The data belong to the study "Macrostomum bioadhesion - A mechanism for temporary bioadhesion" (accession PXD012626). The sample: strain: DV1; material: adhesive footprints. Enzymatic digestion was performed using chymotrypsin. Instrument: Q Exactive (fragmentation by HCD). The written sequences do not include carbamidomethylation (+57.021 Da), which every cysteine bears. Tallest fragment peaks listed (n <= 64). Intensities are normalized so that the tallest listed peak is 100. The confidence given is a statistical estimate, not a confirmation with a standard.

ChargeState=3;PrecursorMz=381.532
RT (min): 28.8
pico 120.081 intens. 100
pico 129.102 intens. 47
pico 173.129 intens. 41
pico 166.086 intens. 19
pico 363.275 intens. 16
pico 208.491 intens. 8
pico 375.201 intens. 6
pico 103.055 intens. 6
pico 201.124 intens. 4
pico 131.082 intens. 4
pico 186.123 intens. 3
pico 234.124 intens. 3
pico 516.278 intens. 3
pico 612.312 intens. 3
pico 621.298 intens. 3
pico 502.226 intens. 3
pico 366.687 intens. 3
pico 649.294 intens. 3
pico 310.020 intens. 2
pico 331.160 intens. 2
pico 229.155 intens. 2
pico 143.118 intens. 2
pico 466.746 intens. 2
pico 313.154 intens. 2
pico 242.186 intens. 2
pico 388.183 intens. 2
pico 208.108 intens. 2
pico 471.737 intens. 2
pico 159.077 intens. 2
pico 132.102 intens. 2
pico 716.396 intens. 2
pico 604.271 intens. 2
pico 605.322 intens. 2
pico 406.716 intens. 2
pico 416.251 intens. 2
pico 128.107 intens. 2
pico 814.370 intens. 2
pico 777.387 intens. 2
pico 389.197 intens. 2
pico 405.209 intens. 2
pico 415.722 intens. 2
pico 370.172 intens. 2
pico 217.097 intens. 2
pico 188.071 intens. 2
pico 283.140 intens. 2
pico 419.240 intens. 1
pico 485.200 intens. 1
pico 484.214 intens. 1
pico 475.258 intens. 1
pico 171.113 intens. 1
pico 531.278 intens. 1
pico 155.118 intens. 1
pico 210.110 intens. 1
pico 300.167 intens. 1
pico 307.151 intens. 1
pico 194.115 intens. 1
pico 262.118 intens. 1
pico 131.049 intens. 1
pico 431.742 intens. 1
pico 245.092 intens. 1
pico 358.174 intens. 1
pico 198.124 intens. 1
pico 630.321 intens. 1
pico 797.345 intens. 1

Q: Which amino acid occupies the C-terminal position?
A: That is phenylalanine (F).

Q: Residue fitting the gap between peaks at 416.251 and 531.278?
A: The spacing comes out at 115.027. That corresponds to aspartate (D), residue mass 115.027.

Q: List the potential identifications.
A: SLKSDGKNFF
Confidence: near certain
Could also be: -

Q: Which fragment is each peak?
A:
y1: 166.086
y2: 313.154
y5: 612.312
y7: 814.370
y8 2+: 471.737
b2: 201.124
b4: 416.251
b5: 531.278
b7: 716.396
b8 2+: 415.722
y7-NH3: 797.345
b8-H2O 2+: 406.716
a2: 173.129
GK internal: 186.123
NF-CO internal: 234.124
LK internal: 242.186
NF internal: 262.118
GKN internal: 300.167
KSD internal: 331.160
KSDG internal: 388.183
immonium F: 120.081